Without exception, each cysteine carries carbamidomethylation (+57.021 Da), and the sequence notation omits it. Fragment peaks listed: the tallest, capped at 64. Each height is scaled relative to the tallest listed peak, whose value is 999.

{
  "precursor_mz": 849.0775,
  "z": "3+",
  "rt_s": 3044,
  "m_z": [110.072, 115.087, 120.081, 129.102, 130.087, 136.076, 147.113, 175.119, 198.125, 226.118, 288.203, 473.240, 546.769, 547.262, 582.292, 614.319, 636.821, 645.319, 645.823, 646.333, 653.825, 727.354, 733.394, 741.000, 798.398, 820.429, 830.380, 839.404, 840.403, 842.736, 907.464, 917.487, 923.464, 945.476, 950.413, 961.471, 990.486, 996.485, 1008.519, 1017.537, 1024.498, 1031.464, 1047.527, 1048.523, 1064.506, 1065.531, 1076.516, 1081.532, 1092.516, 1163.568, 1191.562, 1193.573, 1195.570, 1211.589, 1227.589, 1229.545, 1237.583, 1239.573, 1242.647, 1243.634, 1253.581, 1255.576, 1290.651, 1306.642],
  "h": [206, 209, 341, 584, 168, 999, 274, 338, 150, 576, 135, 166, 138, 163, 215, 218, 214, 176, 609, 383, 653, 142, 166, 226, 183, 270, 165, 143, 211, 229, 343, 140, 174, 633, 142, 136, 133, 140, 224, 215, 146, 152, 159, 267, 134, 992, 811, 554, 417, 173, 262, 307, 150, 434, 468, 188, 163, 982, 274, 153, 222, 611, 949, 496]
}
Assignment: no peptide assigned

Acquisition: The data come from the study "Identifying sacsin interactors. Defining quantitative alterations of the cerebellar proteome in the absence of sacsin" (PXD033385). The study covers Homo sapiens and Mus musculus. Recorded for this sample: strain: C57BL/6; material: cerebellum; genotype: wild type; extract: whole tissue lysate (8 M urea); method: Orbitrap Exploris 480. Peptides were generated by digestion with trypsin. Which fragmentation method? HCD.